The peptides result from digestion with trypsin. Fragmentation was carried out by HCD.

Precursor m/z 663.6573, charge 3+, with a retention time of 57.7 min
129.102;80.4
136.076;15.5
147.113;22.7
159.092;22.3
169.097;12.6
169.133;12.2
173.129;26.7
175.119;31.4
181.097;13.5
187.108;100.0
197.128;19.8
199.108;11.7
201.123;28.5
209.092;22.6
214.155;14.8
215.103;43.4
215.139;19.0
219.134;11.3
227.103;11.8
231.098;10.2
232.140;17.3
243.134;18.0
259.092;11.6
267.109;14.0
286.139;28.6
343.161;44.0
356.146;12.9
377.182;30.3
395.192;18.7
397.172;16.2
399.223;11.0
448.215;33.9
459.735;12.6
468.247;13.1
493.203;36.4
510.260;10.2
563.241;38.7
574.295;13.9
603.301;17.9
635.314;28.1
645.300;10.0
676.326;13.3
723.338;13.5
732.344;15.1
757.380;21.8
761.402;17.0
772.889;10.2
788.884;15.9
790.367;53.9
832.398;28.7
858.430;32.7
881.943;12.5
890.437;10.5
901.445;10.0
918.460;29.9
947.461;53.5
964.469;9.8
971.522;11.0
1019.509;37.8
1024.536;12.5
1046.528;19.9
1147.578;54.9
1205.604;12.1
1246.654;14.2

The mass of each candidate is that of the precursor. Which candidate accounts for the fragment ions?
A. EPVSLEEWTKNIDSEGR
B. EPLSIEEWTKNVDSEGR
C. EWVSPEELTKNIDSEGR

The answer is A.

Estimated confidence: firm
Ion assignments: 175.119 y1+, 232.140 y2+, 181.097 y3++, 448.215 y4+, 563.241 y5+, 676.326 y6+, 790.367 y7+, 918.460 y8+, 459.735 y8++, 1019.509 y9+, 510.260 y9++, 1205.604 y10+, 603.301 y10++, 732.344 y12++, 788.884 y13++, 832.398 y14++, 881.943 y15++, 227.103 b2+, 901.445 y8-NH3+, 723.338 y12-H2O++, 209.092 b2-H2O+, 395.192 b4-H2O+, 199.108 a2+, 343.161 int(NID), 159.092 immonium W